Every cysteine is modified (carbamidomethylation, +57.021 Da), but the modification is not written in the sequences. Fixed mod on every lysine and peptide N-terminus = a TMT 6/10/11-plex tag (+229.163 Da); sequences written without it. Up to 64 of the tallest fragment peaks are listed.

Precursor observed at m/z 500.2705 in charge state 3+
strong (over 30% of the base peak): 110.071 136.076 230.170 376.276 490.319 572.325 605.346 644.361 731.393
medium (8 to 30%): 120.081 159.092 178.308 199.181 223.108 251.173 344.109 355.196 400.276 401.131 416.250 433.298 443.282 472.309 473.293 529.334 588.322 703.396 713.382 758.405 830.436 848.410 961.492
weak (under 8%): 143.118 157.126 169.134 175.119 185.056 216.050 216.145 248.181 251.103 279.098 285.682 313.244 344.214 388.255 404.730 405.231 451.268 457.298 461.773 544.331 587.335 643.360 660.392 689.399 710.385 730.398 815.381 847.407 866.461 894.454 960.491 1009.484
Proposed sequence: WLDSYDNK
Confidence: very high
Alternatives: nothing close
Mods: only the fixed ones
Monoisotopic mass: 1497.7869 Da
Backbone bonds with an ion: 7 of 7
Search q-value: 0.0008
Residues the ladder does not order: none
Interpreted peaks:
Y immonium: 136.08
b3: 644.36
b4: 731.39
tag ion: 230.17
y3: 605.35
y2: 490.32
y1: 376.28
b4-H2O: 713.38
b2: 529.33
b1: 416.25
y3-NH3: 588.32
W immonium: 159.09
y2-H2O: 472.31
y2-NH3: 473.29
int. SY-CO: 223.11
a4: 703.40
b6: 1009.48
int. YD: 279.10
y3-H2O: 587.34
a5: 866.46
int. SY: 251.10
b5: 894.45
a1: 388.26
Looks chimeric with: NVEHVLILSGDHLYR [z=4] - y1 175.12, b2 443.28, y3 451.27, b3 572.33, y7 847.41, y8 960.49

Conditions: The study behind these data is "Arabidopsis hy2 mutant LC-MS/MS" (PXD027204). The sample is from Arabidopsis thaliana. Recorded for this sample: strain: Col-4; material: seedlings; genotype: wild type; medium: half-strength Murashige and Skoog, 1% sucrose, agar; fraction: 5. Proteolysis: trypsin. Fragment spectra were generated by HCD and measured on Orbitrap Fusion Lumos.